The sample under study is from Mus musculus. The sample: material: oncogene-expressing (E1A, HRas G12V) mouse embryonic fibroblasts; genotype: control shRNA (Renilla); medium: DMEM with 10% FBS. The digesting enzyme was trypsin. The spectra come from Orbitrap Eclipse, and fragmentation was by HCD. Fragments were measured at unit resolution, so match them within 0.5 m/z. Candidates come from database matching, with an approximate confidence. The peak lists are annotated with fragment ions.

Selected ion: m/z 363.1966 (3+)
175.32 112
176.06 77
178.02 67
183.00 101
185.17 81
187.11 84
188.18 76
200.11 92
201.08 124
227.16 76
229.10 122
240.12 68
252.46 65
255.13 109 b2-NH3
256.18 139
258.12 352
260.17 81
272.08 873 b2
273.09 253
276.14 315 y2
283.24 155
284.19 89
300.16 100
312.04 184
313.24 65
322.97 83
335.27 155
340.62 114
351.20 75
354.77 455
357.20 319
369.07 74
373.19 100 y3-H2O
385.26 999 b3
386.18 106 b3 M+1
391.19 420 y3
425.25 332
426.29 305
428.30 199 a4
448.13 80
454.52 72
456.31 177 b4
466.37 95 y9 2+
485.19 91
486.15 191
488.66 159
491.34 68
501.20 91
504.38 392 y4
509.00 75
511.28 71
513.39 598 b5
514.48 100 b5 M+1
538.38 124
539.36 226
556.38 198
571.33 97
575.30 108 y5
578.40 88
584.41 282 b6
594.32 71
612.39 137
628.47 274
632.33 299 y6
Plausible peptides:
1) RDLAGALDEK [0.99]
Backbone bonds with an ion: 8 of 9
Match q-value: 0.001
Organism: Mus musculus
Measured neutral mass: 1086.568 Da
Stretches of unproven order: E9-K10